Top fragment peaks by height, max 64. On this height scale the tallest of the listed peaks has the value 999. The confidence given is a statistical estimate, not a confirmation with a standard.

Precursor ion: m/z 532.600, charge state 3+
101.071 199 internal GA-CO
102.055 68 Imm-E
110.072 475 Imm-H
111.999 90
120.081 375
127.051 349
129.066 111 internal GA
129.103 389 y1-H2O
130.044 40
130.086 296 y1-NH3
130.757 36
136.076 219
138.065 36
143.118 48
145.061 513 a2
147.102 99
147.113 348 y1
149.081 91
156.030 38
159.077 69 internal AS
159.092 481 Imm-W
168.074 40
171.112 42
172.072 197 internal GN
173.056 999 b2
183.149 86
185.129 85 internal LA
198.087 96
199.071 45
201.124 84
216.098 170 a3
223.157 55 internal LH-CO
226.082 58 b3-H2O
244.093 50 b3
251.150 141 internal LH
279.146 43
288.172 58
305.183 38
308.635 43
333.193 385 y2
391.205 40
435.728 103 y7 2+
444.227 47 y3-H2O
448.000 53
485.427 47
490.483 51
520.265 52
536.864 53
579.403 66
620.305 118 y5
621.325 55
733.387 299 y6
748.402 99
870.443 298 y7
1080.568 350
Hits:
1) DGAGNTPLHLASEWK	99%
PTMs: none
Formula: C70H106N20O23
Monoisotopic mass: 1594.7740 Da
Share of listed intensity explained: 68%
Observed mass: 1594.778 Da
Stretches of unproven order: D1-G2, G4-L8, A11-E13

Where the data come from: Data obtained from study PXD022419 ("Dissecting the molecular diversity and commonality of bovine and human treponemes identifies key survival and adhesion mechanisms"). Experimental condition: organism: Treponema pedis; material: cell pellet. enzyme=trypsin. Instrument | Q Exactive.